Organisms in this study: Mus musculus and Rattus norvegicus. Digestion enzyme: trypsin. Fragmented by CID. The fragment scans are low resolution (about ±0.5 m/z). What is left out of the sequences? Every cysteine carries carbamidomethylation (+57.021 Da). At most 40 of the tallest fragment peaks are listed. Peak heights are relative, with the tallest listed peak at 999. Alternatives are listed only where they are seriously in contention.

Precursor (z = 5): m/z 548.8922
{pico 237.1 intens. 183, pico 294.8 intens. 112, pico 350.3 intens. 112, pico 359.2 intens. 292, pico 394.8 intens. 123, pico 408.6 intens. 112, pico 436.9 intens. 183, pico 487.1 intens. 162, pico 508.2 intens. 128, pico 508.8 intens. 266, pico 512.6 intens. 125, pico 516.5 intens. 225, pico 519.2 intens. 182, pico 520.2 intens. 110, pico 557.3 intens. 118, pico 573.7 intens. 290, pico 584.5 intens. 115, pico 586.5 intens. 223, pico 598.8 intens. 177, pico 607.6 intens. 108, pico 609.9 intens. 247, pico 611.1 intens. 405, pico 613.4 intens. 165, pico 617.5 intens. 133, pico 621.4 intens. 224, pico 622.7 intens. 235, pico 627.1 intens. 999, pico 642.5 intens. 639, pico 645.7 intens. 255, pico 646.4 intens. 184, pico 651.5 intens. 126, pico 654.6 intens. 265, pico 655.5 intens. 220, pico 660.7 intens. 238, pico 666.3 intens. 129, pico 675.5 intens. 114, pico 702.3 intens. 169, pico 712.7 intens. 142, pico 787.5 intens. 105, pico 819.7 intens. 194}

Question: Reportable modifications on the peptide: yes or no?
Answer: Yes, report oxidation on M20.

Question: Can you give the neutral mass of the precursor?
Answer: Mass (neutral) 2739.425 Da, computed as (m/z − 1.00728) × 5.

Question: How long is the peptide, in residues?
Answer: It contains 24 residues.

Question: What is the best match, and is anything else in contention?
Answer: VHITHEVSSLDTLHALIAHM(ox)FPQK
Assignment confidence: 98%
Other possibilities: none

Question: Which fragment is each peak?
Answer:
- 642.5: y17 3+
- 359.2: b6 2+
- 609.9: b11 2+
- 660.7: b12 2+
- 586.5: y10 2+
- 819.7: y14 2+
- 237.1: b2
- 519.2: y4
- 666.3: y5
- 350.3: b3
- 294.8: b5 2+

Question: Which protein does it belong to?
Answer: SRC kinase signaling inhibitor 1 (Srcin1, Q9QWI6, Mus musculus), residues 262 to 285 (other genes whose proteins hold it: 2).

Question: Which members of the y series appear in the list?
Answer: y4, y5, y10, y14 and y17.

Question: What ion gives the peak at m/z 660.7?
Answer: Ion b12 2+ is the peak at m/z 660.7: the first 12 residues (VHITHEVSSLDT), charge 2+.